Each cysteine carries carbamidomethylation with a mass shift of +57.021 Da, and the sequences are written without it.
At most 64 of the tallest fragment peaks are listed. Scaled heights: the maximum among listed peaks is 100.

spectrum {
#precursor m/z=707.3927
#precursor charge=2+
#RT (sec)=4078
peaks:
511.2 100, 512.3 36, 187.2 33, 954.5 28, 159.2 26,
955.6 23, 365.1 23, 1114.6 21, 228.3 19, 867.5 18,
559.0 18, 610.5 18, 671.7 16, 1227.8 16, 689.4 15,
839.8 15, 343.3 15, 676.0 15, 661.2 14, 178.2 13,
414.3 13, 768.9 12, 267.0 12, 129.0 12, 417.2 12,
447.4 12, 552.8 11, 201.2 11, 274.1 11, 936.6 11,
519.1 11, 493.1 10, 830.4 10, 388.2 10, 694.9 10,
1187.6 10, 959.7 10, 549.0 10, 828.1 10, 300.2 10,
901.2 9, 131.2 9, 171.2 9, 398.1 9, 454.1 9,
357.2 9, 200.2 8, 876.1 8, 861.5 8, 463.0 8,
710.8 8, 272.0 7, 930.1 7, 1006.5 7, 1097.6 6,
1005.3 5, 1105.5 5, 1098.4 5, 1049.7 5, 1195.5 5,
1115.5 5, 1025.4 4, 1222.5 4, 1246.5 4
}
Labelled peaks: y4 (414.3), y5 +P (511.2), y6 +V (610.5), y9 +GTV (867.5), y10 +S (954.5), y11 +C (1114.6), y12 +L (1227.8), b2 +SV (187.2), b3 +L (300.2), y2-H2O (228.3), y10-H2O (936.6), a2 (159.2), a3 (272.0), y5 isotope (512.3), y11 isotope (1115.5)
Peptide: SVLCSGTVVPPAVK [almost certain]
Modifications: only the fixed ones; Formula: C62H108N16O19S; Mass error: +0.8 ppm; Backbone bonds with an ion: 7 of 13; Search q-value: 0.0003; Protein: Plexin-B2a isoform X1 (plxnb2a.1, A0AC58J7C8); Order taken from the database: S1-V2, G6-V8, P11-K14

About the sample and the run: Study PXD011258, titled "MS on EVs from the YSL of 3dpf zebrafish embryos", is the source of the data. Source species: Danio rerio. Recorded for this sample: material: extracellular vesicles. Digestion was done with trypsin. These are HCD spectra acquired on LTQ Orbitrap. The fragment scans are low resolution (about ±0.5 m/z).